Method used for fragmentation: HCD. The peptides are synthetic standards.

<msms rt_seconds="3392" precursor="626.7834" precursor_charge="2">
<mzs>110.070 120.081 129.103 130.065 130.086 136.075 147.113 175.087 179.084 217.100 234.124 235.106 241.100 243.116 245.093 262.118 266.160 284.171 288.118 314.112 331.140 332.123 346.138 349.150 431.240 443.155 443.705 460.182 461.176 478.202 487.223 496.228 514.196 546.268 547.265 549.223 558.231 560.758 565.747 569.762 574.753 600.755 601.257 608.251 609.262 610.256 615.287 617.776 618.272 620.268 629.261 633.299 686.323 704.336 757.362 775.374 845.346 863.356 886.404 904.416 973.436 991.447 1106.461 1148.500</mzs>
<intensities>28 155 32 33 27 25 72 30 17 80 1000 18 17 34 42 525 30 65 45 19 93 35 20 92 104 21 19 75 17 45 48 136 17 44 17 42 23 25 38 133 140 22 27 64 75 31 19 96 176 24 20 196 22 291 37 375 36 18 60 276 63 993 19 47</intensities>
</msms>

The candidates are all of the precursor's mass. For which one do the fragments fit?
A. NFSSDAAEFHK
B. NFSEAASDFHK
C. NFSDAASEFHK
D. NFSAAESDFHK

Option B: NFSEAASDFHK. Compare the matched b and y ions: 10 for A, 15 for B, 10 for C and 13 for D.

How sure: confident
Fragment annotation: a_2 (234.124); y_9 (991.447); b_2 (262.118); y_7 (775.374); y_6 (704.336); y_8 (904.416); y_5 (633.299); parent-NH3²⁺ (618.272); imm(F) (120.081); y_9²⁺ (496.228); y_10²⁺ (569.762); y_3 (431.240); parent-H2O²⁺ (617.776); b_3-H2O (331.140); b_3 (349.150); b_4-H2O (460.182); y_1 (147.113); y_2 (284.171); y_9-H2O (973.436); y_8-H2O (886.404); y_9-H2O²⁺ (487.223); int(SEA) (288.118); y_4 (546.268); b_2-NH3 (245.093); y_7-H2O (757.362); b_3-NH3 (332.123); y_1-H2O (129.103); y_2-H2O (266.160); imm(H) (110.070); y_1-NH3 (130.086); y_10-H2O²⁺ (560.758); b_6 (620.268); y_6-H2O (686.323); y_8-H2O²⁺ (443.705); b_10 (1106.461); y_5-H2O (615.287); int(FS) (235.106)